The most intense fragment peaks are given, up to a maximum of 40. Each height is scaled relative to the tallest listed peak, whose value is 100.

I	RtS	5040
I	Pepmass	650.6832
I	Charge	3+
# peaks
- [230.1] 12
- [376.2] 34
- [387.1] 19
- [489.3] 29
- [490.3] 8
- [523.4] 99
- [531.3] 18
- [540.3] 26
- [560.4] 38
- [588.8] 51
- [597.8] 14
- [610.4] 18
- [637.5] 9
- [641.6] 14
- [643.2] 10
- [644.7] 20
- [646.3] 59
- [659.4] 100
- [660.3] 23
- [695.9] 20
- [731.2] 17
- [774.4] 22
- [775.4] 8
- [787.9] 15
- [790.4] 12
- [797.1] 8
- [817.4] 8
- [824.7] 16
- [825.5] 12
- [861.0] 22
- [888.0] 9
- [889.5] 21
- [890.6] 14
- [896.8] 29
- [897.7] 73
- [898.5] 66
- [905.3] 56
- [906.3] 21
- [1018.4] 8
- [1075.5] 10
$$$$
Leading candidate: (tmt)-SYYFDRDDVALK(tmt) (99%)
Chemical formula: C84[13C]8H138N18[15N]2O26
Theoretical neutral mass: 1949.0300 Da
Mass error: -1.2 ppm
Bonds covered: 10 of 11
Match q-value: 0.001
Source protein: Ferritin heavy chain (FTH1, P02794)
Residues: 39-50
Taxon: Homo sapiens
Observed mass: 1949.028 Da
Order taken from the database: none
Peaks accounted for: y1+ (376.2) | y2+ (489.3) | y2+ isotope (490.3) | y7++ (523.4) | b6++ (531.3) | y3+ (560.4) | b7++ (588.8) | b3+ (643.2) | parent-H2O+++ (644.7) | b8++ (646.3) | y4+ (659.4) | y4+ isotope (660.3) | b9++ (695.9) | b10++ (731.2) | y5+ (774.4) | y5+ isotope (775.4) | b11++ (787.9) | b4+ (790.4) | y11++ (817.4) | y6+ (889.5) | y6+ isotope (890.6) | b5+ (905.3) | b5+ isotope (906.3)

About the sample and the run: The sample comes from Homo sapiens. Enzyme used for proteolysis: trypsin. Instrument used: Orbitrap Fusion. Fragmentation used: CID. Low-resolution MS/MS; allow 0.5 m/z on fragment masses.